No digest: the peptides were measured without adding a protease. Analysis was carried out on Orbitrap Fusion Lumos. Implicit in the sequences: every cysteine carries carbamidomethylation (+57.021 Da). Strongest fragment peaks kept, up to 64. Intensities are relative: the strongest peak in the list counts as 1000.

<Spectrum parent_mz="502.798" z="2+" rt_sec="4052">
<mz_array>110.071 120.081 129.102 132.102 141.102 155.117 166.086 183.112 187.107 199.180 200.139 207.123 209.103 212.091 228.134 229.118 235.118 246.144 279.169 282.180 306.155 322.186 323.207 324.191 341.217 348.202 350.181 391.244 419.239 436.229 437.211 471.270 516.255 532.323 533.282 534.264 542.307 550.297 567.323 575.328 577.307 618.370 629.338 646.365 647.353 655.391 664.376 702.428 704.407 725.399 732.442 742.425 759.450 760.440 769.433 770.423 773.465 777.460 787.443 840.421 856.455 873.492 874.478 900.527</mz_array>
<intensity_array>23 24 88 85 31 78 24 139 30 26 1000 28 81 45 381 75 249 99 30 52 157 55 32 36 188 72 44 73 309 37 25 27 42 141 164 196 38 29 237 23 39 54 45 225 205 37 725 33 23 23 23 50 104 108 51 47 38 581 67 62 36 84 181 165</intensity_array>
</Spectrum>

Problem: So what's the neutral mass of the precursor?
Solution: 1003.581 Da; that is (m/z − 1.00728) times 2.

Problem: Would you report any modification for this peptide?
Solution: Modifications to report: none.

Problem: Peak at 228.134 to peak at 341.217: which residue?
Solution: The separation is 113.083, consistent with leucine or isoleucine (L/I) at residue mass 113.084.

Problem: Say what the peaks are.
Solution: 132.102 = y1 +L | 246.144 = y2 +N | 567.323 = y5 +HAI | 664.376 = y6 +P | 777.460 = y7 +L | 228.134 = b2 +NL | 341.217 = b3 +L | 575.328 = b5 +PH | 646.365 = b6 +A | 759.450 = b7 +I | 873.492 = b8 +N | 229.118 = y2-NH3 | 550.297 = y5-NH3 | 647.353 = y6-NH3 | 760.440 = y7-NH3 | 323.207 = b3-H2O | 324.191 = b3-NH3 | 629.338 = b6-NH3 | 742.425 = b7-NH3 | 200.139 = a2 | 618.370 = a6 | 207.123 = int. PH-CO | 209.103 = int. HA | 235.118 = int. PH | 306.155 = int. PHA | 322.186 = int. HAI | 348.202 = int. LPH | 419.239 = int. LPHA | 436.229 = int. HAIN | 533.282 = int. PHAIN | 110.071 = immonium H

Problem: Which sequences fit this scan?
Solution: NLLPHAINL - secure, 99%

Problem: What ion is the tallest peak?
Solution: The peak at m/z 200.139 belongs to a2, i.e. the first 2 residues (NL), charge 1+, minus CO.

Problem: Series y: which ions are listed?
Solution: y1, y2, y5, y6 and y7.